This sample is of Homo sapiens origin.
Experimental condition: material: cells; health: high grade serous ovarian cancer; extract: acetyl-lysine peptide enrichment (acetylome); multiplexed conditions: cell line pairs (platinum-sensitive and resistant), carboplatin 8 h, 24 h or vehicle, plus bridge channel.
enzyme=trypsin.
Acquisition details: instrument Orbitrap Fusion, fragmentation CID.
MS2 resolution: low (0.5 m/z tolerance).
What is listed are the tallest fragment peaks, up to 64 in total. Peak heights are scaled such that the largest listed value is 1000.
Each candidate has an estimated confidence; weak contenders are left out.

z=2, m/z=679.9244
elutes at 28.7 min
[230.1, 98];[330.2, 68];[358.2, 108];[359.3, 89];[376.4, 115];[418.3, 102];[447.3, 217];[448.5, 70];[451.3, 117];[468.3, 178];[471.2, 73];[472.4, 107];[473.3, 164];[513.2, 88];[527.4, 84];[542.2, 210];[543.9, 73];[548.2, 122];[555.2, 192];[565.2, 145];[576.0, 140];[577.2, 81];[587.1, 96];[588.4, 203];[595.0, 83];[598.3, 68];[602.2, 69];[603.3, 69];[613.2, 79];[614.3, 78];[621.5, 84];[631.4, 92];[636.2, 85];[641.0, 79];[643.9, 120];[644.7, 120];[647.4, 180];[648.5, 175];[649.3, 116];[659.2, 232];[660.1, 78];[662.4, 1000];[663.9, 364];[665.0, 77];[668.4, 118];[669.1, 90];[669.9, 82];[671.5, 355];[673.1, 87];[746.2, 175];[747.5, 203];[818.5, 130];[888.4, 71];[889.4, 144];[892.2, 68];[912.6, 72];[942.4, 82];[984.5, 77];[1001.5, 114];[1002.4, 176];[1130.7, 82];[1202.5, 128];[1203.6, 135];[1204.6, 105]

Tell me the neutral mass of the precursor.
It is 1357.834 Da, since (m/z − 1.00728) × 2 gives that value.

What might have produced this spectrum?
1. [+229.1629]-QLAAK[+42.0106]EAK[+229.1629] | very high

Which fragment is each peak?
330.2 (a1), 358.2 (b1 or y1-H2O), 447.3 (y2), 471.2 (b2), 542.2 (b3), 576.0 (y3), 613.2 (b4), 746.2 (y4), 888.4 (y6), 912.6 (b6), 984.5 (y7-NH3), 1001.5 (y7)